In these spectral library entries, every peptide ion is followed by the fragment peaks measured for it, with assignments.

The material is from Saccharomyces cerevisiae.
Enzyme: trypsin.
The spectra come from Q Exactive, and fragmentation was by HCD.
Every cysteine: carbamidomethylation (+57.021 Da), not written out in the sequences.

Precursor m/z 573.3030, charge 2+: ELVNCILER
215.1376 <1000> [a2]
804.3977 <957> [y6]
903.4661 <686> [y7]
136.0749 <577>
249.1578 <479>
871.4250 <474>
417.2429 <459> [y3]
690.3547 <452> [y5]
243.1321 <426> [b2]
175.1178 <362> [y1]
530.3273 <350> [y4]
304.1592 <203> [y2]
197.1270 <193>
277.1527 <183>
185.1636 <179> [int(LV-CO)]
787.3689 <168> [y6-NH3]
772.3588 <161>
120.0804 <145>
225.1219 <143> [b2-H2O]
129.1015 <132>
214.1173 <130> [int(VN)]
275.0789 <125> [int(NC)]
914.4310 <109>
147.1118 <105>
324.1892 <91> [b3-H2O]
296.1947 <91>
310.1739 <84>
984.5095 <82>
213.1581 <81> [int(LV)]
132.0758 <72>
558.7300 <68>
934.4946 <66>
658.3170 <60>
598.2572 <59> [b5-H2O]
815.3624 <56>
130.0856 <39>
187.1429 <38>
388.1615 <38> [int(NCI)]
400.2157 <37> [y3-NH3]
159.0906 <36>
297.1540 <36>
258.1216 <36>
544.2723 <35>
755.3297 <35>
886.4426 <34> [y7-NH3]
169.0959 <33>
545.3253 <32>
374.1464 <32> [int(VNC)]
457.2396 <32>
674.3420 <30>
141.0648 <30>
359.1707 <30>
393.2104 <29>
325.1248 <29>
215.0201 <28>
345.6825 <28> [y5++]
235.1058 <28>
246.1259 <28>
445.1805 <28>
882.4709 <28>
269.1226 <27>
183.1115 <27>
463.1928 <26>
567.3474 <26>
Probability: 0.99

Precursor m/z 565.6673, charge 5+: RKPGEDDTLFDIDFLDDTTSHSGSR
547.8962 <1000>
120.0800 <661> [immonium F]
637.7991 <363> [b11++]
529.8852 <342>
599.2892 <264>
531.7214 <258> [y10++]
233.1629 <248> [int(LF-CO)]
506.7517 <154> [b9++]
235.1056 <150> [int(FD-CO)]
630.2900 <138> [y6]
159.0904 <122>
263.1004 <121> [int(FD)]
201.1216 <114> [int(DI-CO)]
588.2687 <111> [y11++]
406.2000 <109> [y4]
175.1177 <109> [y1]
752.3553 <99>
450.2101 <88> [b8++]
812.3878 <88>
492.7549 <88>
1062.4419 <82> [y10]
497.7474 <81> [b9-H2O++]
229.1159 <80> [int(DI)]
543.2595 <79> [y5]
868.3514 <79>
587.3080 <78>
731.3381 <78> [y7]
662.2991 <77>
136.0745 <71>
261.1578 <68> [int(LF)]
441.7099 <66>
185.0906 <66>
452.2207 <66>
199.1787 <66>
719.8096 <63>
474.2074 <62> [y9++]
833.3869 <62>
290.1432 <59>
217.1321 <37>
751.8522 <37> [b13++]
416.6956 <36> [y8++]
797.9272 <36>
582.9256 <35>
797.4234 <33>
406.6964 <33>
1012.5012 <32> [b9]
319.1689 <32> [y3]
1274.5876 <31> [b11]
947.4094 <30> [y9]
661.7972 <30> [y12++]
441.2066 <30> [b8-H2O++]
737.2982 <30>
129.1011 <29>
785.3666 <28>
546.9025 <27>
344.1428 <27> [int(DID)]
284.1366 <27>
157.0958 <27>
318.9182 <26>
699.3043 <26>
256.1422 <25>
244.1633 <25>
130.0639 <25>
736.2968 <24>
Probability: 0.99

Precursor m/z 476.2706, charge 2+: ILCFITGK
199.1792 <1000> [a2]
725.3604 <868> [y6]
305.1799 <864> [y3]
308.1042 <426> [int(CF)]
838.4453 <406> [y7]
421.1876 <397> [int(LCF)]
280.1095 <351> [int(CF-CO)]
565.3309 <330> [y5]
129.1016 <311> [y1-H2O]
204.1330 <296> [y2]
418.2631 <283> [y4]
120.0803 <253> [immonium F]
227.1740 <216> [b2]
147.1118 <177> [y1]
274.1201 <164> [int(LC)]
133.0423 <151> [immonium C(cam)]
130.0857 <105> [y1-NH3]
244.1641 <103>
588.3049 <91>
522.2349 <90> [int(CFIT)]
215.1377 <82> [int(IT)]
387.2032 <75> [b3]
708.3378 <73> [y6-NH3]
186.1224 <67> [y2-H2O]
233.1633 <66> [int(FI-CO)]
131.1170 <65>
330.1793 <64>
287.1693 <62> [y3-H2O]
504.2239 <54>
136.0748 <53>
258.1458 <49>
393.1929 <29>
320.1945 <29>
261.1559 <28> [int(FI)]
199.1697 <27>
263.0836 <26>
143.1169 <25>
257.0937 <24>
213.0408 <22>
226.1533 <22>
246.1256 <21> [int(LC-CO)]
707.3494 <21> [y6-H2O]
506.2775 <20>
217.0952 <20>
215.0196 <20>
192.9993 <20>
251.1488 <19>
246.1546 <19>
272.1580 <18> [int(ITG)]
354.1776 <17> [y6-H2O++]
606.2963 <17>
189.1005 <17>
561.9410 <17>
547.3194 <16> [y5-H2O]
362.2056 <16> [int(FIT)]
571.2822 <16>
187.1064 <16> [y2-NH3]
448.1612 <16>
223.1543 <15>
217.0153 <15>
400.2532 <15> [y4-H2O]
348.0937 <15>
405.9628 <15>
227.1009 <15>
Probability: 0.99

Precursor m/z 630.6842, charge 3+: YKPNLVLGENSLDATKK
129.1014 <1000> [y1-H2O]
136.0747 <518> [immonium Y]
325.1840 <474> [int(PNL)]
948.4264 <382>
212.1014 <380>
120.0800 <295>
947.4203 <295>
1062.5300 <243> [y10]
284.1453 <237>
800.4348 <218> [y15++ M+1]
283.1417 <212>
1175.6138 <205> [y11]
784.3603 <189>
424.2524 <172> [int(PNLV)]
620.2943 <165>
292.1634 <165> [b2]
799.9326 <164> [y15++]
876.4746 <161> [y8]
762.4321 <149> [y7]
562.3146 <136> [y5]
311.1364 <136>
447.2890 <127> [y4]
783.3575 <119>
622.2997 <111>
537.3348 <110> [int(PNLVL)]
379.2306 <63>
275.2056 <50> [y2]
475.2015 <50>
675.3998 <46> [y6]
275.1369 <46> [b2-NH3]
147.1114 <45> [y1]
1387.7721 <45> [y13]
616.3365 <44> [b5]
1045.5133 <44> [y10-NH3]
520.2510 <44>
175.1174 <43>
946.4234 <42>
669.3884 <41>
230.1485 <41>
300.1395 <41>
407.2254 <40>
588.3146 <40> [y11++]
1451.8364 <39>
428.1164 <39>
1249.7936 <37>
1274.6840 <37> [y12]
376.2526 <36> [y3]
469.6199 <35>
432.2165 <34>
481.2758 <33>
247.1410 <32>
130.0851 <31> [y1-NH3]
344.2095 <31>
524.2830 <30>
578.4847 <29>
461.6346 <29>
171.1116 <29>
368.4745 <28>
331.7906 <27>
187.0697 <27>
416.7440 <27>
450.6525 <26>
272.3190 <25>
159.0750 <24>
Probability: 0.99